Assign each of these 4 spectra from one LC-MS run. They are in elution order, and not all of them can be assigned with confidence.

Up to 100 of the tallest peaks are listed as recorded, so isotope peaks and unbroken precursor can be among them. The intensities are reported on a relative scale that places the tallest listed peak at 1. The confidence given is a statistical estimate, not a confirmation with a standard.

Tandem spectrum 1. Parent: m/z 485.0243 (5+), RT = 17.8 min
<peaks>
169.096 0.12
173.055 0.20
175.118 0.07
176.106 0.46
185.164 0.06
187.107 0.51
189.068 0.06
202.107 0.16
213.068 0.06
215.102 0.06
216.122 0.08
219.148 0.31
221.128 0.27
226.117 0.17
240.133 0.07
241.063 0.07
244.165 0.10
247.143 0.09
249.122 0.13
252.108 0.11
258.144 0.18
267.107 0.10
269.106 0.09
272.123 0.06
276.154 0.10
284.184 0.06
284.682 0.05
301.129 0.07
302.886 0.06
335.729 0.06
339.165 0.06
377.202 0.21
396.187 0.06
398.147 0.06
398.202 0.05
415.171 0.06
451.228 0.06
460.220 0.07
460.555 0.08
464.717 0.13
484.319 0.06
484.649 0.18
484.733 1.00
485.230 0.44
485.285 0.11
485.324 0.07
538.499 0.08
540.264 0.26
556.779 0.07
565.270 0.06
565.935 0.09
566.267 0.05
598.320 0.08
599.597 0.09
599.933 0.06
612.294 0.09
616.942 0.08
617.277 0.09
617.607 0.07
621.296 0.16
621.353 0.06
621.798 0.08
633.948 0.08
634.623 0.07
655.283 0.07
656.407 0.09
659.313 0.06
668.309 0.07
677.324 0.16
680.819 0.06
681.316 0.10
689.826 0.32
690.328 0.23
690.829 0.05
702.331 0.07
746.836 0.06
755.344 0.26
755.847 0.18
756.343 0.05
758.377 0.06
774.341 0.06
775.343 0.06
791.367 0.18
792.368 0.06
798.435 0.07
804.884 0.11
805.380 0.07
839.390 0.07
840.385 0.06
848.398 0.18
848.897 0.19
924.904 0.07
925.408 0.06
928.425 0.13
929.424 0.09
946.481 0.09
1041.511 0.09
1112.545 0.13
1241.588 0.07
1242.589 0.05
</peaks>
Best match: unidentified

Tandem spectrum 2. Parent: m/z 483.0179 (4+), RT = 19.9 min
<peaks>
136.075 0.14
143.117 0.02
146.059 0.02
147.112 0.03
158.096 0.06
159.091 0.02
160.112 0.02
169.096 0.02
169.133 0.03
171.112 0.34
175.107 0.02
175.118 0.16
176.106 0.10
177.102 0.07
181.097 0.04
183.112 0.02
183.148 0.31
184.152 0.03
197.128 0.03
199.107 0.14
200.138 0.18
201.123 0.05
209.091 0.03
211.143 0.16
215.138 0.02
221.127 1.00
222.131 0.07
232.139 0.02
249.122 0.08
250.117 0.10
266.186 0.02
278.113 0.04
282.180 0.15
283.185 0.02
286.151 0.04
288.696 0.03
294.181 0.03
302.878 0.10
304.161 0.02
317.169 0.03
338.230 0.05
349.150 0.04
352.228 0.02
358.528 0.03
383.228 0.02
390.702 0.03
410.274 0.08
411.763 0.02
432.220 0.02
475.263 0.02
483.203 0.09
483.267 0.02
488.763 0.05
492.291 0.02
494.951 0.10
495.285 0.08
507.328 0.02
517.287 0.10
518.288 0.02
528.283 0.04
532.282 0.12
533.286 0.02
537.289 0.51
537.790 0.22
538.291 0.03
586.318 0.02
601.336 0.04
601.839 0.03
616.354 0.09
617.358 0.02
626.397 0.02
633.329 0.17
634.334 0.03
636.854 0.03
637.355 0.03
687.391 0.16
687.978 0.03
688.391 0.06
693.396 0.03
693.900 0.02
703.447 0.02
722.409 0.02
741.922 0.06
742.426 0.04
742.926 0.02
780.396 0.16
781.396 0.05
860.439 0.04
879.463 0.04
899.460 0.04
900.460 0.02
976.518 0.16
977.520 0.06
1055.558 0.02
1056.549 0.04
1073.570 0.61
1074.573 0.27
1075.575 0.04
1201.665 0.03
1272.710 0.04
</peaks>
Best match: TFPTPIAKPPVFTGK(+57.02)DR, 70% / other, 30%
Peak annotations: y(3)^3+ (159.091); internal-PV-CO (169.133); internal-PT-CO (171.112); y(1) (175.118); internal-PT-H2O (181.097); internal-PI-CO (183.148); internal-PI-CO M+1 (184.152); internal-PV (197.128); internal-PT (199.107); internal-AK (200.138); internal-PI (211.143); a(2) (221.127); a(2) M+1 (222.131); b(2) (249.122); internal-PIA (282.180); internal-PIA M+1 (283.185); internal-PPV (294.181); y(5)^2+ (317.169); y(9)^3+ (358.528); internal-TPIA (383.228); y(6)^2+ (390.702); internal-PIAK (410.274); y(3) (475.263); y(8)^2+ (488.763); y(13)^3+ (494.951); y(13)^3+ M+1 (495.285); internal-PIAKP (507.328); b(10)-NH3^2+ (517.287); y(9)-H2O^2+ (528.283); y(4) (532.282); y(4) M+1 (533.286); y(9)^2+ (537.289); y(9)^2+ M+1 (537.790); y(9)^2+ M+2 (538.291); y(10)^2+ (601.336); y(10)^2+ M+1 (601.839); y(5) (633.329); y(5) M+1 (634.334); y(11)^2+ (636.854); y(11)^2+ M+1 (637.355); y(12)^2+ (693.396); y(12)^2+ M+1 (693.900); y(13)^2+ (741.922); y(13)^2+ M+1 (742.426); y(13)^2+ M+2 (742.926); y(6) (780.396); y(6) M+1 (781.396); y(7) (879.463); y(8) (976.518); y(8) M+1 (977.520); y(9)-H2O (1055.558); y(9)-NH3 (1056.549); y(9) (1073.570); y(9) M+1 (1074.573); y(9) M+2 (1075.575); y(10) (1201.665); y(11) (1272.710)

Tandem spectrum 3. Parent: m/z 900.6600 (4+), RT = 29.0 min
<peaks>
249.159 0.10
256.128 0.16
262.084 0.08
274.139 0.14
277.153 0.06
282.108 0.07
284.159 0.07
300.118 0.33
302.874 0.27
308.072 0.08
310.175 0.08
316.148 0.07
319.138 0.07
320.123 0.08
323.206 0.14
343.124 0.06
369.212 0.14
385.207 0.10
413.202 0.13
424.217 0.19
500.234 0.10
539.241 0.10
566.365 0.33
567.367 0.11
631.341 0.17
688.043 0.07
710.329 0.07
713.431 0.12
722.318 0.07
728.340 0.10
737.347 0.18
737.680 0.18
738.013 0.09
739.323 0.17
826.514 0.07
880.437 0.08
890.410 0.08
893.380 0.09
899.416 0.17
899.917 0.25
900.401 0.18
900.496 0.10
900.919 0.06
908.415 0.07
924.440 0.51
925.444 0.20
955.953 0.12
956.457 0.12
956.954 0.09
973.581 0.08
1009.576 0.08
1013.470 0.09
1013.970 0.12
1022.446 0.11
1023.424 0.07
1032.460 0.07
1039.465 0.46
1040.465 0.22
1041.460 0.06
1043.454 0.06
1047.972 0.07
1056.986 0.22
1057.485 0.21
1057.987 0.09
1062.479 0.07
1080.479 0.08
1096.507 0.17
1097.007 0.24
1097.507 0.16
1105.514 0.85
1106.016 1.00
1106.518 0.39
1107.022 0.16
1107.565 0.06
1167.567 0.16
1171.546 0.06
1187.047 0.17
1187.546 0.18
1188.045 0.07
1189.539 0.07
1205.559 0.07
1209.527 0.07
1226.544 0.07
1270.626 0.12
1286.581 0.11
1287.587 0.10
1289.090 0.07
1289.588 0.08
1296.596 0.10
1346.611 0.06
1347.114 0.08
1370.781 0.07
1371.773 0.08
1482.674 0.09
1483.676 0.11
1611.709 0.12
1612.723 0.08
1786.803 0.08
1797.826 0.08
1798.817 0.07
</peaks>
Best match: SVSLTC(+57.02)M(+15.99)IN(+0.98)GFYPSDISVEWEKN(+0.98)GKAEDNYK, 50% / SVSLTC(+57.02)M(+15.99)INGFYPSDISVEWEKN(+0.98)GKAEDNYK via the M+1 peak, 50%
Peak annotations, taking the likeliest candidate: b(3)-H2O (256.128); internal-TC(+57.02) (262.084); b(3) (274.139); internal-PSD-H2O (282.108); internal-PSD (300.118); internal-C(+57.02)M(+15.99) (308.072); y(2) (310.175); internal-SDI (316.148); internal-N(+0.98)GF (320.123); b(4)-H2O (369.212); internal-PSDI (413.202); y(3) (424.217); internal-PSDIS (500.234); y(4) (539.241); y(19)^3+ (737.347); y(19)^3+ M+1 (737.680); y(19)^3+ M+2 (738.013); y(6) (739.323); b(8)-H2O (890.410); b(8) (908.415); y(8) (924.440); y(8) M+1 (925.444); y(16)^2+ (955.953); y(16)^2+ M+1 (956.457); y(16)^2+ M+2 (956.954); y(17)^2+ (1013.470); y(17)^2+ M+1 (1013.970); y(9)-NH3 (1022.446); y(9) (1039.465); y(9) M+1 (1040.465); y(9) M+2 (1041.460); y(18)-H2O^2+ (1047.972); y(18)^2+ (1056.986); y(18)^2+ M+1 (1057.485); y(18)^2+ M+2 (1057.987); b(10) (1080.479); y(19)-H2O^2+ (1096.507); y(19)-H2O^2+ M+1 (1097.007); y(19)-H2O^2+ M+2 (1097.507); y(19)^2+ (1105.514); y(19)^2+ M+1 (1106.016); y(19)^2+ M+2 (1106.518); y(19)^2+ M+3 (1107.022); y(10) (1167.567); y(30)^3+ (1171.546); y(20)^2+ (1187.047); y(20)^2+ M+1 (1187.546); y(20)^2+ M+2 (1188.045); b(11)-H2O (1209.527); y(22)^2+ (1289.090); y(22)^2+ M+1 (1289.588); y(11) (1296.596); y(23)^2+ (1346.611); y(23)^2+ M+1 (1347.114); y(12) (1482.674); y(12) M+1 (1483.676); y(13) (1611.709); y(13) M+1 (1612.723); y(15) (1797.826); y(15) M+1 (1798.817)

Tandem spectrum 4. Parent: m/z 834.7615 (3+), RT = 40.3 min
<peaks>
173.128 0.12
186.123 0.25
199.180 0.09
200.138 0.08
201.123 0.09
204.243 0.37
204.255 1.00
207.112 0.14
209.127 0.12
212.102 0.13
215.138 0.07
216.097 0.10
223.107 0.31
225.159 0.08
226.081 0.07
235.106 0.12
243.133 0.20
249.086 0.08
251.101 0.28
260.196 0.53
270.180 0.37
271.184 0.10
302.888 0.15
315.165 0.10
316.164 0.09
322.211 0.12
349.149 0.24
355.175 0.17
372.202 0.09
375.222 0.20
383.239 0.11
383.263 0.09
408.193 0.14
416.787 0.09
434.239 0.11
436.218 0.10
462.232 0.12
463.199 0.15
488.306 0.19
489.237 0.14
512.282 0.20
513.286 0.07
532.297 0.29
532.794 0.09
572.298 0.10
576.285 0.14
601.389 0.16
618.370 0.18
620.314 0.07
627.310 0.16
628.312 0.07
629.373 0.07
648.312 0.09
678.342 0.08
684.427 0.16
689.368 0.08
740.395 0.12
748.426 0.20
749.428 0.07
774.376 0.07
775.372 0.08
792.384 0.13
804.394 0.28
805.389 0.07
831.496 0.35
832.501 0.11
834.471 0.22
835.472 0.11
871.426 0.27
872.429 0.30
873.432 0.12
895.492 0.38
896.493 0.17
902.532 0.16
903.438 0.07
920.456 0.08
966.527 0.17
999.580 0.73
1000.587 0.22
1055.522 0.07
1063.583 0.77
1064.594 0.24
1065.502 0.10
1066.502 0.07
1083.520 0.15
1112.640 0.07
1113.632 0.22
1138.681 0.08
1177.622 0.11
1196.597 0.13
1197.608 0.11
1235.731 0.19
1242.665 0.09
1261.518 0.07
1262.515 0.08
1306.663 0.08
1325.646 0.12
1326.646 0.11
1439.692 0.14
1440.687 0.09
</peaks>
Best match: FSNLWK(+57.02)SYLENPAFM(+15.99)LLDLK, 75% / other, 25%
Peak annotations: a(2) (207.112); b(2) (235.106); y(2) (260.196); internal-SNL (315.165); internal-PAF (316.164); b(3) (349.149); y(3) (375.222); internal-FM(+15.99)L (408.193); a(4) (434.239); internal-K(+57.02)SY (436.218); b(4) (462.232); internal-PAFM(+15.99) (463.199); y(4) (488.306); internal-M(+15.99)LLD (489.237); y(9)^2+ (532.297); y(9)^2+ M+1 (532.794); internal-PAFM(+15.99)L (576.285); y(5) (601.389); a(5) (620.314); b(5) (648.312); y(6)-CH4SO (684.427); internal-PAFM(+15.99)LL (689.368); y(6) (748.426); y(6) M+1 (749.428); b(13)^2+ (804.394); y(7)-CH4SO (831.496); y(7)-CH4SO M+1 (832.501); y(7) (895.492); y(7) M+1 (896.493); y(8)-CH4SO (902.532); b(7)-NH3 (903.438); b(7) (920.456); y(8) (966.527); y(9)-CH4SO (999.580); y(9)-CH4SO M+1 (1000.587); b(17)-H2O^2+ (1055.522); y(9) (1063.583); y(9) M+1 (1064.594); b(8)-H2O (1065.502); b(8)-H2O M+1 (1066.502); b(8) (1083.520); y(10)-CH4SO (1113.632); y(10) (1177.622); b(9) (1196.597); b(9) M+1 (1197.608); y(11)-CH4SO (1242.665); y(11) (1306.663); b(10) (1325.646); b(10) M+1 (1326.646); b(11) (1439.692); b(11) M+1 (1440.687)

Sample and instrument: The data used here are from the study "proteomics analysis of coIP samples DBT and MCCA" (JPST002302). The sample material stems from Mus musculus. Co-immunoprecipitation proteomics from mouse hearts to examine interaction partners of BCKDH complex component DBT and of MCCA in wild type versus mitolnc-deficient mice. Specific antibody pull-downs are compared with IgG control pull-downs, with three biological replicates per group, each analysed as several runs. Conditions of this sample: genotype: wild type; treatment: anti-DBT antibody pull-down. Enzyme: trypsin. Spectra were acquired by HCD fragmentation; the instrument was Q Exactive.